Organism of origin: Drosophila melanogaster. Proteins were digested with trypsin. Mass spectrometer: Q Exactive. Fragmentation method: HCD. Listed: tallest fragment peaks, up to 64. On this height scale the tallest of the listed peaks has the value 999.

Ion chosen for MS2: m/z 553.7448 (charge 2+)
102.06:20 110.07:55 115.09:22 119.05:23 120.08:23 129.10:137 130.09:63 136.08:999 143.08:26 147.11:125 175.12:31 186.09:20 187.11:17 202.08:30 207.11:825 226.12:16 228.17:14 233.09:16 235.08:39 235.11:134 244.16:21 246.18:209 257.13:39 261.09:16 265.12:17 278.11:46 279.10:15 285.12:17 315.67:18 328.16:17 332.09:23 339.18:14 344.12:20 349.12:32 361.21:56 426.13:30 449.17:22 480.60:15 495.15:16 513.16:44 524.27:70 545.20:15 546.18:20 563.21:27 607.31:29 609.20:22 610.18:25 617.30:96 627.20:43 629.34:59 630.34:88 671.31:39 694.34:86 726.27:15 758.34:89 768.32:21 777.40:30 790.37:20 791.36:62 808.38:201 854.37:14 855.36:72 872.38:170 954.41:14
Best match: AYNSM[+15.9949]YDVK 99%
Monoisotopic mass: 1105.4750 Da
Precursor mass error: +0.0 ppm
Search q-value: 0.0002
Precursor neutral mass: 1105.475 Da
Annotation:
102.06 20 none
110.07 55 none
115.09 22 none
119.05 23 none
120.08 23 none
129.10 137 y1-H2O
130.09 63 y1-NH3
136.08 999 Y immonium
143.08 26 none
147.11 125 y1
175.12 31 none
186.09 20 none
187.11 17 none
202.08 30 NS internal
207.11 825 a2
226.12 16 none
228.17 14 y2-H2O
233.09 16 none
235.08 39 SM[+15.9949] internal
235.11 134 b2
244.16 21 none
246.18 209 y2
257.13 39 none
261.09 16 none
265.12 17 none
278.11 46 YN internal
279.10 15 YD internal
285.12 17 none
315.67 18 none
328.16 17 none
332.09 23 none
339.18 14 none
344.12 20 none
349.12 32 NSM[+15.9949] internal
361.21 56 y3
426.13 30 M[+15.9949]YD internal
449.17 22 none
480.60 15 none
495.15 16 none
513.16 44 SM[+15.9949]YD internal
524.27 70 y4
545.20 15 none
546.18 20 none
563.21 27 none
607.31 29 y5-CH4SO
609.20 22 none
610.18 25 none
617.30 96 none
627.20 43 none
629.34 59 none
630.34 88 none
671.31 39 y5
694.34 86 y6-CH4SO
726.27 15 none
758.34 89 y6
768.32 21 none
777.40 30 none
790.37 20 none
791.36 62 none
808.38 201 y7-CH4SO
854.37 14 y7-H2O
855.36 72 y7-NH3
872.38 170 y7
954.41 14 none